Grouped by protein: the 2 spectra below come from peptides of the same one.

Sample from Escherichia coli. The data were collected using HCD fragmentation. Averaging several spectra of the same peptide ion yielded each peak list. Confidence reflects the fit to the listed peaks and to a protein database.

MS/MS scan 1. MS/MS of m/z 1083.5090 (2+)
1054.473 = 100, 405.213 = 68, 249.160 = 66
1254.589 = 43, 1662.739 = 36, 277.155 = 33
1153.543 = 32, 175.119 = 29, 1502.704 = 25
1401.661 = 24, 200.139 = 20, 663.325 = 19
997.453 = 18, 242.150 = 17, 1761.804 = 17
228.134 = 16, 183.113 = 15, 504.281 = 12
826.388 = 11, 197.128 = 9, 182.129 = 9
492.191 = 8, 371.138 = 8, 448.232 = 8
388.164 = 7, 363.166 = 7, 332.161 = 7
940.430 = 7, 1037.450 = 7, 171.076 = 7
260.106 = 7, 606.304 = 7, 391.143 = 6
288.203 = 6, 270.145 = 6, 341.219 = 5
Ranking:
1. YIQVC[+57.0215]TFTVGGNYGGTC[+57.0215]LR, probability 0.99
Ion assignments: 175.119 y1; 288.203 y2; 448.232 y3; 606.304 y5; 663.325 y6; 826.388 y7; 940.430 y8; 997.453 y9; 1054.473 y10; 1153.543 y11; 1254.589 y12; 1401.661 y13; 1502.704 y14; 1662.739 y15; 1761.804 y16; 277.155 b2; 405.213 b3; 504.281 b4; 1037.450 y10-NH3; 249.160 a2; 200.139 int(QV-CO); 228.134 int(QV); 242.150 int(IQ); 260.106 int(VC[+57.0215]); 341.219 int(IQV); 388.164 int(QVC[+57.0215])

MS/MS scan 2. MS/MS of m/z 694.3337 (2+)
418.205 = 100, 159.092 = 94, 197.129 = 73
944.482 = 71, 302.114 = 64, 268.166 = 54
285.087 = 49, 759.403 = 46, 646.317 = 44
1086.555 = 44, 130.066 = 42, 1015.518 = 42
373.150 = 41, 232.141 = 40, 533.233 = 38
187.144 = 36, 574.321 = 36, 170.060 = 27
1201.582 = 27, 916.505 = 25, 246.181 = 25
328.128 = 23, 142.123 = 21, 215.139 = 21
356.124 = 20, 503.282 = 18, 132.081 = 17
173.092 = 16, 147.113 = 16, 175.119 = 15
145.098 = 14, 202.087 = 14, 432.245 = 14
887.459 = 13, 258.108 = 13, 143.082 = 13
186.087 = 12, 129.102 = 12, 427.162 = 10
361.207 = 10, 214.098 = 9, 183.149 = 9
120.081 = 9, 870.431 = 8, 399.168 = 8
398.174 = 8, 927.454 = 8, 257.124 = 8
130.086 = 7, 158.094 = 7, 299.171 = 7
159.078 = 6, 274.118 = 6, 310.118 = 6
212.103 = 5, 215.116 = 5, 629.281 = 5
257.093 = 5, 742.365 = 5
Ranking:
1. WDAAGQLIDGEGR, probability 0.99
Ion assignments: 175.119 y1; 232.141 y2; 418.205 y4; 533.233 y5; 646.317 y6; 759.403 y7; 887.459 y8; 944.482 y9; 1015.518 y10; 1086.555 y11; 1201.582 y12; 302.114 b2; 373.150 b3; 158.094 y1-NH3; 215.116 y2-NH3; 870.431 y8-NH3; 927.454 y9-NH3; 274.118 a2; 143.082 int(AA); 186.087 int(GQ); 257.124 int(AGQ); 258.108 int(DAA); 299.171 int(GQL); 159.092 imm. W

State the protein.
Bifunctional glutathionylspermidine synthetase/amidase (gss, P0AES0).

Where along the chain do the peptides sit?
WDAAGQLIDGEGR (421-433), YIQVCTFTVGGNYGGTCLR (580-598).

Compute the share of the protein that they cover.
5%, that is 32 of 619 residues.